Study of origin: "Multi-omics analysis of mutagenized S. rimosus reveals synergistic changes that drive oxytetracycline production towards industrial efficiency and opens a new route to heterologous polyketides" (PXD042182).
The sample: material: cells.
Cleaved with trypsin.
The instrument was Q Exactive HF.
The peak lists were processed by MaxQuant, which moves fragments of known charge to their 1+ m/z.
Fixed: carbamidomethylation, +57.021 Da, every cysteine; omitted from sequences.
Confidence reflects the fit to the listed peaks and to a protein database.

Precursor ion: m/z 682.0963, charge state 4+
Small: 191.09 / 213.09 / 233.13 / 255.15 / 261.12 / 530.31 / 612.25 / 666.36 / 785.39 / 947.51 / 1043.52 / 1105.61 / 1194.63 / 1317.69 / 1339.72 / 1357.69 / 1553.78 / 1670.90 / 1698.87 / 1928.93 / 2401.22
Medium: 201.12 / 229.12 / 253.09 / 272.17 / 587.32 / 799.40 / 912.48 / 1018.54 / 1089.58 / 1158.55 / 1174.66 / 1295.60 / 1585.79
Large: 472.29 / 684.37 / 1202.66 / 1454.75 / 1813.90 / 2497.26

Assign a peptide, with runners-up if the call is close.
IDPYLRPLYDALHDMLDPDSIPR
P(correct): 98%

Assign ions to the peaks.
201.12 -> a2; 213.09 -> internal DP; 229.12 -> b2; 233.13 -> internal PY-CO; 253.09 -> internal HD; 255.15 -> y2-NH3; 261.12 -> internal PY; 272.17 -> y2; 472.29 -> y4; 530.31 -> internal PYLR; 587.32 -> y5; 666.36 -> y6-H2O; 684.37 -> y6; 799.40 -> y7; 912.48 -> y8; 1043.52 -> y9; 1158.55 -> y10; 1295.60 -> y11; 1317.69 -> b11; 1813.90 -> b15; 2497.26 -> y21

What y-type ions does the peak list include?
y2, y4, y5, y6, y7, y8, y9, y10, y11 and y21.

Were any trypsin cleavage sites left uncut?
No, none.

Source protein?
PhoH-like protein (ybeZ2, A0ABY3Z6W7), residues 197 to 219.

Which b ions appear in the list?
b2, b11 and b15.